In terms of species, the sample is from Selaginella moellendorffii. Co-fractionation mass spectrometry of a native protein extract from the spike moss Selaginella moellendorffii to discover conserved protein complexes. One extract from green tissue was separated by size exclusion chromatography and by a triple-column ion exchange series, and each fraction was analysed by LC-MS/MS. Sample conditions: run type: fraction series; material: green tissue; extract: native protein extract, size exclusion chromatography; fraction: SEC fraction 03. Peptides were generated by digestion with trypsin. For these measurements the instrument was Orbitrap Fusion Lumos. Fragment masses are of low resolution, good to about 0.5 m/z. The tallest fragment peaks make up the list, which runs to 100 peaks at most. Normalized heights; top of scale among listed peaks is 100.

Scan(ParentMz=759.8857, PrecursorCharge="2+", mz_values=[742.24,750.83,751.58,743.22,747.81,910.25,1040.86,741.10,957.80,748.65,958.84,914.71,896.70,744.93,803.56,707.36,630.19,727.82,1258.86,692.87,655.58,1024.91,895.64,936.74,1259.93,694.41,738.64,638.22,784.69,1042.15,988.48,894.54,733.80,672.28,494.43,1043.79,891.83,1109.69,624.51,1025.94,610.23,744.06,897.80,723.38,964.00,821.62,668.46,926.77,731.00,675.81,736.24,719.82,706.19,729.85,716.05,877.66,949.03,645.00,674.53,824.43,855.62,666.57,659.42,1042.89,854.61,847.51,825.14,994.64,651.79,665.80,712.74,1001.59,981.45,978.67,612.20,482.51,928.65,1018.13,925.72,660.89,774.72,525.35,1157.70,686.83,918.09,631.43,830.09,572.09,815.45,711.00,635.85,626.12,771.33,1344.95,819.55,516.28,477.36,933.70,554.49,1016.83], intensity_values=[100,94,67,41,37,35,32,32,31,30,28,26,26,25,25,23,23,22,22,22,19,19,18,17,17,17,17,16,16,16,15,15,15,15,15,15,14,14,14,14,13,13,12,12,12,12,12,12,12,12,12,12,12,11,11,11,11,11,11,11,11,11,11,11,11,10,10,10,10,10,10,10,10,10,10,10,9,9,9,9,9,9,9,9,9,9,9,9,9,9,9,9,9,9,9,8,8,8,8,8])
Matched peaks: 494.43 -> y4, 895.64 -> y8, 477.36 -> b4, 707.36 -> b6-H2O, 750.83 -> precursor-H2O^2+
Proposed peptides:
* FISEFTQTATAFR (confidence 80%)